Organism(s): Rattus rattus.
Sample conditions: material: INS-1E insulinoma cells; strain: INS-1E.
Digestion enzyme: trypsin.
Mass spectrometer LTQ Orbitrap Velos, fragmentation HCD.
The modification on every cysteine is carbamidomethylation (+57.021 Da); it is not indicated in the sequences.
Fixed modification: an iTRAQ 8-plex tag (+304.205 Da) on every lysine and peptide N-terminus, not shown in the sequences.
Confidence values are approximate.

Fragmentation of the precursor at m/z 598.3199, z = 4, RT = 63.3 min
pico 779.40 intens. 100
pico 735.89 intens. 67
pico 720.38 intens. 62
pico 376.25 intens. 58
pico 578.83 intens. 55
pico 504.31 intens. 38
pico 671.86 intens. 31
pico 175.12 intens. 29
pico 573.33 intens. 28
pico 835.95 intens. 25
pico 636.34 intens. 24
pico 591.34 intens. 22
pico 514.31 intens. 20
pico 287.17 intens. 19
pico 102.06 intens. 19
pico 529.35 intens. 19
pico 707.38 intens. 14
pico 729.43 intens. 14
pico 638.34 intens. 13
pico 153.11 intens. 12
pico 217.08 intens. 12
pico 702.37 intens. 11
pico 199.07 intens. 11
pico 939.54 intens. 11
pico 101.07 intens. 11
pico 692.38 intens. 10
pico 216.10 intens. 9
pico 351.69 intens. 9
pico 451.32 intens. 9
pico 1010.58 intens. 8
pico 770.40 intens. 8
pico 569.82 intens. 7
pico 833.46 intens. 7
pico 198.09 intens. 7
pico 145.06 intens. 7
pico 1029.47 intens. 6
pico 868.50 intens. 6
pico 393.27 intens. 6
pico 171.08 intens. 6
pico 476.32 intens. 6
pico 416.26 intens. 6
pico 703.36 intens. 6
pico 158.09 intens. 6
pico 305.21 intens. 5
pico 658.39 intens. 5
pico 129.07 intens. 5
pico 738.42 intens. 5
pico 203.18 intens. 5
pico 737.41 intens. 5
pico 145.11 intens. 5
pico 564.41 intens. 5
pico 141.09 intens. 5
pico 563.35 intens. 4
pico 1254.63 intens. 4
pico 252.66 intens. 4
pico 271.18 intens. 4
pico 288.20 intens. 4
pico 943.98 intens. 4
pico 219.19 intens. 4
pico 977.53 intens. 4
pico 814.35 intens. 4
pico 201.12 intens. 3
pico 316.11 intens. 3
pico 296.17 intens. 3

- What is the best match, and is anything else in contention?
  1. AQSELSGAADEAARAEIQIR (prob. 99%)

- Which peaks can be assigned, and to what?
  Imm-Q (101.07) | Imm-E (102.06) | int GA (129.07) | int SG (145.06) | y1-NH3 (158.09) | y1 (175.12) | int QS-H2O (198.09) | int SE-H2O (199.07) | int LS (201.12) | int QS (216.10) | int SE (217.08) | y2-NH3 (271.18) | y2 (288.20) | cleaved tag (305.21) | int ADE (316.11) | b1 (376.25) | y3 (416.26) | a2 (476.32) | b2 (504.31) | y9(2+) (514.31) | y4 (529.35) | a3 (563.35) | y10-H2O(2+) (569.82) | b3-H2O (573.33) | y10(2+) (578.83) | b3 (591.34) | y11(2+) (636.34) | y5 (658.39) | y12(2+) (671.86) | a4 (692.38) | b4-H2O (702.37) | b4-NH3 (703.36) | y13(2+) (707.38) | b4 (720.38) | y6 (729.43) | y14(2+) (735.89) | y15-H2O(2+) (770.40) | y15(2+) (779.40) | b5 (833.46) | y16(2+) (835.95) | y7-NH3 (868.50) | y8-NH3 (939.54) | y18(2+) (943.98) | b7 (977.53) | y9-NH3 (1010.58) | y11-NH3 (1254.63)

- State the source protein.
  ATP synthase F(1) complex subunit delta, mitochondrial (Atp5f1d, P35434, Rattus norvegicus), residues 137 to 156 (not unique: other genes encoding it, 1).

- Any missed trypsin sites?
  1, namely after R14.

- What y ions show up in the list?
  y1, y2, y3, y4, y5, y6, y9, y10, y11, y12, y13, y14, y15, y16 and y18.

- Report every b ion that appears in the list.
  b1, b2, b3, b4, b5 and b7.